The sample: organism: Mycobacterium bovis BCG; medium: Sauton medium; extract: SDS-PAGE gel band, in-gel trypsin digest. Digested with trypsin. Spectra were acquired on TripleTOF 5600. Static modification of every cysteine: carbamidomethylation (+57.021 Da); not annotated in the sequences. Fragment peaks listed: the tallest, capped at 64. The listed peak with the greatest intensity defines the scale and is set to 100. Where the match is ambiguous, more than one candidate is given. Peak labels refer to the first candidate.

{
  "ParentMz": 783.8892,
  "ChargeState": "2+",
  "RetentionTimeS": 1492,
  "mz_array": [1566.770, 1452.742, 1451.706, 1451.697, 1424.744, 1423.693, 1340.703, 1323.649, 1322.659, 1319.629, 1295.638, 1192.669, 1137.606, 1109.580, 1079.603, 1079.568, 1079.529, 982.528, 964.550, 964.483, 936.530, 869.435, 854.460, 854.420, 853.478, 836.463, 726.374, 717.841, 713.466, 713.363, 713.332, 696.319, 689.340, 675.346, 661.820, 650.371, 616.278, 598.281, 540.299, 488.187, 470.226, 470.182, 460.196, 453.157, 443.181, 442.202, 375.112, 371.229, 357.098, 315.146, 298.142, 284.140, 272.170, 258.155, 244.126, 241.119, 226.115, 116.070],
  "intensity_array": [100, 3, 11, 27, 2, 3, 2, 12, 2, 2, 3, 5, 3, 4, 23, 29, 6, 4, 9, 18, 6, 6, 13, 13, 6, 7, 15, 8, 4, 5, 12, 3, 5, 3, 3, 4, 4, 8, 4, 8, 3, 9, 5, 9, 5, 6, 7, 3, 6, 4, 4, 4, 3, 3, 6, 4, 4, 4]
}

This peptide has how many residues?
The peptide is 13 residues long.

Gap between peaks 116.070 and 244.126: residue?
The two peaks differ by 128.056; this matches glutamine (Q), residue mass 128.059.

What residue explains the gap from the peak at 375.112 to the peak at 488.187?
The match is leucine or isoleucine (L/I): gap 113.075, residue mass 113.084.

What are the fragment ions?
ion	m/z
precursor	1566.770
y8	1079.568
b8	854.420
y5	713.332
b11	1323.649
b12	1451.706
b5-18	470.182
b5	488.187
b12-17^2	717.841
b4	375.112
b4-18	357.098
y2	244.126
y6	869.435
y11-17^2	689.340
y9	1192.669
y8^2	540.299
internal PLRPW	650.371
y1	116.070
y4	616.278
y7	982.528
a11	1295.638
y5-17	696.319

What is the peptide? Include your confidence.
GDDSLPLRPWWQP
Estimated confidence: 0.99
Other possibilities: n/a